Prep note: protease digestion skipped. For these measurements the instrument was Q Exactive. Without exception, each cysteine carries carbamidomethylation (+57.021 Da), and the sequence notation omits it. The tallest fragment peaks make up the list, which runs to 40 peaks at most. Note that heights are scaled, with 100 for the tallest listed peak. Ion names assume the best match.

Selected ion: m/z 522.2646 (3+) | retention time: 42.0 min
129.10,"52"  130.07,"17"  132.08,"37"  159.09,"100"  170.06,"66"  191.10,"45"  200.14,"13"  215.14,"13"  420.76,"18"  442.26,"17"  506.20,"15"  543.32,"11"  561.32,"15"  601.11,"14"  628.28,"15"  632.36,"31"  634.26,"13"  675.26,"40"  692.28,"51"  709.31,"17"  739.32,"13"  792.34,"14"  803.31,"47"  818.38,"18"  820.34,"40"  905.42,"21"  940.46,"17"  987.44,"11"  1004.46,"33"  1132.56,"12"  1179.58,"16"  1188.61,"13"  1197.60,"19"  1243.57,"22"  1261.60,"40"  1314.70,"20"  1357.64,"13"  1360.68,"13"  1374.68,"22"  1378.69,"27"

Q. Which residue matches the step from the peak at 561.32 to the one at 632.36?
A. Here the gap is 71.04, a match for alanine (A) with its residue mass of 71.04.

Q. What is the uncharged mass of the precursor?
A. From (m/z − 1.00728) × 3 we get 1563.772 Da.

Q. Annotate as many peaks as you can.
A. 191.10 = y2 | 561.32 = y5 | 632.36 = y6 | 1378.69 = y12 | 692.28 = b5 | 820.34 = b6 | 1004.46 = b8 | 1132.56 = b9 | 1261.60 = b10 | 1374.68 = b11 | 543.32 = y5-H2O | 1314.70 = y12-CH4SO | 1360.68 = y12-H2O | 628.28 = b5-CH4SO | 675.26 = b5-NH3 | 803.31 = b6-NH3 | 940.46 = b8-CH4SO | 987.44 = b8-NH3 | 1197.60 = b10-CH4SO | 1357.64 = b11-NH3 | 792.34 = a6 | 200.14 = int. AK | 215.14 = int. LT | 442.26 = int. LAKE | 506.20 = int. SRM(+15.99)D | 159.09 = immonium W

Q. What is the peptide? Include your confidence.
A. WSRM(+15.99)DQLAKELTA (0.98)

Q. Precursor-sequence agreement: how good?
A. Computed m/z 522.2645, giving +0.3 ppm error.

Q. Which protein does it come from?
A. Chromogranin-A (Chga, P26339, Mus musculus), residues 358 to 370.